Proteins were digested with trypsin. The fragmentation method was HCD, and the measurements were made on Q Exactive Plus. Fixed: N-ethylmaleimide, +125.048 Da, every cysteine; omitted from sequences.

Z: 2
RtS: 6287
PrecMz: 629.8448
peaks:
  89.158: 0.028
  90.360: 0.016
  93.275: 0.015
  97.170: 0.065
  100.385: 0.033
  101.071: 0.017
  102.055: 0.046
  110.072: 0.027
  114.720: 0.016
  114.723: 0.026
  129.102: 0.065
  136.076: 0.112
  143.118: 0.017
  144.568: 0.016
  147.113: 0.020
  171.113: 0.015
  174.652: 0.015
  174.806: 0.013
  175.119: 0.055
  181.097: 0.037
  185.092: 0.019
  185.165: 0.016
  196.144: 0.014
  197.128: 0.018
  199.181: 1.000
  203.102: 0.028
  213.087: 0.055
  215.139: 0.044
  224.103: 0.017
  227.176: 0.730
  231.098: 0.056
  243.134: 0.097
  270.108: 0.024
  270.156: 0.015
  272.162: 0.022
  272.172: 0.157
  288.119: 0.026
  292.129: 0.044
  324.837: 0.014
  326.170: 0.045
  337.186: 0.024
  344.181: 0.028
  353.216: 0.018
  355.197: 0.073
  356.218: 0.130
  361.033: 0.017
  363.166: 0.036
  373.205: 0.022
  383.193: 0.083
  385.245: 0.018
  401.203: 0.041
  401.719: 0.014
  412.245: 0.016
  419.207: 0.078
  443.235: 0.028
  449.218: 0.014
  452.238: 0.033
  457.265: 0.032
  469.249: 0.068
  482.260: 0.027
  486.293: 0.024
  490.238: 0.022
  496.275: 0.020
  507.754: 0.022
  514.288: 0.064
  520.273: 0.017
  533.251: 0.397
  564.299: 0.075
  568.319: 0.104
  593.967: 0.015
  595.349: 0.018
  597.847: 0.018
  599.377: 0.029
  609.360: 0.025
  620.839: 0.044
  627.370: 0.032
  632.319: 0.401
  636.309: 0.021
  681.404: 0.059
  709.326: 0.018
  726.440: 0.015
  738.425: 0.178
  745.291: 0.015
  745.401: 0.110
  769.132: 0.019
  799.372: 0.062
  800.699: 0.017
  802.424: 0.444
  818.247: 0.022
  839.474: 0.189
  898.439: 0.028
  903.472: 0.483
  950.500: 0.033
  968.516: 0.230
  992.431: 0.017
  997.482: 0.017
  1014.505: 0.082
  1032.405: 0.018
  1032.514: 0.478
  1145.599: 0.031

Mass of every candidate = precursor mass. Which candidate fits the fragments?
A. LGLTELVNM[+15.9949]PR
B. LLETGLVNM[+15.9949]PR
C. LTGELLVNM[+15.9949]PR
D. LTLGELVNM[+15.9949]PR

Option B, LLETGLVNM[+15.9949]PR.

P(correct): 99%
Marked peaks: {"y_1": 175.119, "y_2": 272.172, "y_3": 419.207, "y_4": 533.251, "y_5": 632.319, "y_6": 745.401, "y_6²⁺": 373.205, "y_7": 802.424, "y_7²⁺": 401.719, "y_8": 903.472, "y_8²⁺": 452.238, "y_9": 1032.514, "y_10": 1145.599, "b_2": 227.176, "b_3": 356.218, "b_4": 457.265, "b_5": 514.288, "b_6": 627.370, "b_7": 726.440, "y_4-CH4SO": 469.249, "y_5-CH4SO": 568.319, "y_6-CH4SO": 681.404, "y_7-CH4SO": 738.425, "y_8-CH4SO": 839.474, "y_8-H2O²⁺": 443.235, "y_9-CH4SO": 968.516, "y_9-H2O": 1014.505, "y_9-H2O²⁺": 507.754, "y_10-H2O²⁺": 564.299, "b_5-H2O": 496.275, "b_6-H2O": 609.360, "a_2": 199.181, "a_5": 486.293, "a_6": 599.377, "precursor-CH4SO²⁺": 597.847, "precursor-H2O²⁺": 620.839, "int GL-CO": 143.118, "int GL": 171.113, "int ET-CO": 203.102, "int ET-H2O": 213.087, "int LE-CO": 215.139, "int ET": 231.098, "int LE": 243.134, "int ETG-H2O": 270.108, "int TGL": 272.162, "int ETG": 288.119, "int LET-H2O": 326.170, "int LET": 344.181, "int LETG": 401.203, "E immonium": 102.055}
Further peaks fit a co-eluting peptide: YQAVYEFNAR/2 at m/z 630.80, with b_2 292.129, b_3 363.166, y_5 636.309, y_6 799.372, y_7 898.439